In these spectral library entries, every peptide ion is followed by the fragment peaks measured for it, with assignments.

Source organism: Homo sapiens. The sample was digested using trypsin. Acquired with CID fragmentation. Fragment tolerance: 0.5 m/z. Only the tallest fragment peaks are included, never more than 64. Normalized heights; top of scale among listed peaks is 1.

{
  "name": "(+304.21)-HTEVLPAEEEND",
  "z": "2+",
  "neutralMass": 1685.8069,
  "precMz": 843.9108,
  "mz_values": [298.24,427.20,442.28,556.22,581.46,591.33,635.39,655.86,656.34,669.31,670.26,672.39,673.31,689.33,706.39,720.36,720.84,768.42,769.00,770.37,771.51,772.10,772.42,777.41,778.15,785.38,786.31,786.89,787.34,802.91,803.39,804.35,804.99,809.44,810.37,810.96,811.37,811.92,812.64,817.09,822.39,825.86,826.42,827.41,834.87,835.44,836.01,856.54,866.54,883.61,884.54,885.50,899.42,916.44,917.39,935.46,938.42,1015.48,1052.58,1053.54,1181.73,1182.64,1310.73,1311.72],
  "intensity_values": [0.018,0.037,0.032,0.057,0.017,0.044,0.017,0.077,0.029,0.017,0.061,0.047,0.017,0.019,0.028,0.153,0.059,0.047,0.018,0.020,0.254,0.018,0.028,0.161,0.043,0.057,0.160,0.018,0.032,0.022,0.600,0.110,0.028,0.018,0.019,0.063,0.029,0.299,0.088,0.039,0.025,0.040,0.109,0.024,0.165,0.230,0.021,0.022,0.035,0.030,1.000,0.188,0.028,0.119,0.020,0.019,0.018,0.019,0.086,0.032,0.099,0.019,0.043,0.018],
  "assignment": ["","","b1+","","","","","","","","","b3+","b3+ isotope","","y6+","b10++","","","","","b4+","","","b11++","","y7-H2O+","y7-NH3+","","","","y7+","y7+ isotope","","","","","","","","","","","","","precursor-H2O++","","","a5+","b5-H2O+","","b5+","b5+ isotope","y8-NH3+","y8+","y8+ isotope","","","","b7+","b7+ isotope","b8+","b8+ isotope","b9+","b9+ isotope"]
}
Confidence in the match: almost certain, 99%

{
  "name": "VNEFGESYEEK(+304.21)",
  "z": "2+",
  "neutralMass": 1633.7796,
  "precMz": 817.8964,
  "mz_values": [343.19,445.20,451.35,452.29,490.28,580.43,581.40,646.89,647.39,648.26,658.33,659.44,659.87,660.30,676.27,677.28,705.43,709.49,710.46,711.32,711.95,722.35,724.44,729.45,731.31,745.31,746.33,763.28,764.47,773.86,774.42,786.54,790.44,791.91,797.85,800.42,800.90,801.38,809.44,809.92,810.35,842.49,872.56,873.51,874.41,909.45,910.46,927.43,959.53,960.57,961.57,1038.50,1039.52,1055.54,1056.51,1088.62,1089.66,1145.62,1146.61,1147.54,1167.49,1184.50,1185.54,1293.69],
  "intensity_values": [0.167,0.104,0.856,0.262,0.104,0.892,0.342,0.121,0.349,0.107,0.103,0.204,0.119,0.132,0.158,0.200,0.167,0.948,0.701,0.145,0.461,0.106,0.245,0.104,0.109,0.103,0.156,0.122,0.177,0.290,0.230,0.125,0.106,0.128,0.125,0.771,0.220,0.298,0.630,0.218,0.103,0.114,0.481,0.619,0.149,0.204,0.182,0.207,0.888,1.000,0.193,0.175,0.122,0.123,0.300,0.139,0.241,0.454,0.819,0.121,0.151,0.110,0.375,0.303],
  "assignment": ["b3+","","y1+","y1+ isotope","b4+","y2+","y2+ isotope","y8++","","","b6-H2O+","","","","b6+","","","y3+","","","","","","","","b7-H2O+","b7-NH3+","b7+","","","","","","","","","","","","","","","y4+","","","b8-NH3+","","","y5+","","","b9-NH3+","b9-NH3+ isotope","b9+","","y6+","","y7+","","","b10-NH3+","b10+","",""]
}
Confidence in the match: almost certain, 99%

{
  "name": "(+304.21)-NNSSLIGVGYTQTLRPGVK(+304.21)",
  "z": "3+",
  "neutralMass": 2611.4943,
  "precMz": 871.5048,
  "mz_values": [451.28,620.31,704.49,705.48,707.36,762.47,762.95,763.46,801.47,802.40,820.47,821.41,840.49,840.99,841.51,844.47,845.44,850.68,851.10,851.84,853.49,854.37,857.58,860.51,861.53,897.52,933.60,934.54,955.00,955.47,956.11,990.64,997.62,1081.55,1082.11,1082.70,1089.63,1090.73,1098.04,1146.59,1192.64,1193.14,1218.66,1219.19,1219.64,1220.11,1220.64,1221.11,1221.69,1226.21,1226.71,1227.19,1227.66,1228.17,1228.66,1229.15,1229.63,1230.18,1230.83,1303.79,1523.89,1524.87,1679.93,1680.95],
  "intensity_values": [0.110,0.066,0.448,0.166,0.114,0.126,0.087,0.068,0.069,0.066,0.243,0.103,0.243,0.196,0.073,0.064,0.066,0.074,0.244,0.150,0.070,0.278,0.113,0.091,0.074,0.069,0.290,0.116,0.162,0.217,0.156,0.138,0.086,0.071,0.115,0.083,0.153,0.151,0.079,0.062,0.131,0.091,0.062,0.064,0.089,0.145,0.154,0.154,0.110,0.073,0.273,0.380,0.345,0.477,0.543,0.712,1.000,0.833,0.275,0.061,0.159,0.132,0.083,0.124],
  "assignment": ["y1+","b3+","y4+","y4+ isotope","b4+","y11++","","","","","b5+","b5+ isotope","y13++","","","","","","","","","","","y5+","","y14++","b6+","b6+ isotope","","b15++","","b7+","","b18++","","","b8+","","","b9+","","","","","","","","","","","","","","","","","","","","y9+","y11+","y11+ isotope","y13+",""]
}
Confidence in the match: almost certain, 99%

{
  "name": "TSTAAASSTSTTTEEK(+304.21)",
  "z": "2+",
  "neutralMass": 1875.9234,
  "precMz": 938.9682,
  "mz_values": [451.32,485.17,518.20,580.36,659.26,677.28,709.39,710.16,723.42,724.37,741.22,742.26,760.43,792.66,809.33,810.45,810.99,811.48,812.35,815.44,816.36,829.41,832.99,841.34,843.41,847.32,856.04,876.30,879.40,885.28,893.50,898.87,903.15,911.47,911.98,912.44,919.63,921.13,921.97,922.34,929.84,930.38,1012.54,1013.56,1031.43,1063.54,1099.56,1100.66,1132.49,1150.57,1200.71,1201.52,1251.78,1279.61,1287.71,1288.74,1297.53,1317.63,1374.74,1375.63,1390.56,1408.67,1426.61,1445.80],
  "intensity_values": [0.165,0.060,0.038,0.198,0.071,0.042,0.200,0.056,0.063,0.066,0.039,0.104,0.046,0.039,0.062,0.224,0.039,0.058,0.037,0.038,0.038,0.078,0.036,0.045,0.078,0.056,0.038,0.038,0.052,0.045,0.096,0.061,0.126,0.250,0.164,0.059,0.039,1.000,0.058,0.098,0.120,0.095,0.243,0.062,0.052,0.043,0.235,0.071,0.055,0.053,0.179,0.081,0.042,0.061,0.101,0.060,0.044,0.044,0.214,0.054,0.047,0.041,0.062,0.087],
  "assignment": ["y1+","b6-H2O+","","y2+","b8-H2O+","b8+","y3+","","y11++","","","","b9-H2O+","","","y4+","","","","","","","","","","b10-H2O+","","","","","y5-H2O+","","","y5+","","","","","","","precursor-H2O++","","y6+","y6+ isotope","","","y7+","y7+ isotope","","b13-H2O+","y8+","y8+ isotope","","b14-H2O+","y9+","y9+ isotope","b14+","","y10+","y10+ isotope","","b15-H2O+","b15+","y11+"]
}
Confidence in the match: almost certain, 99%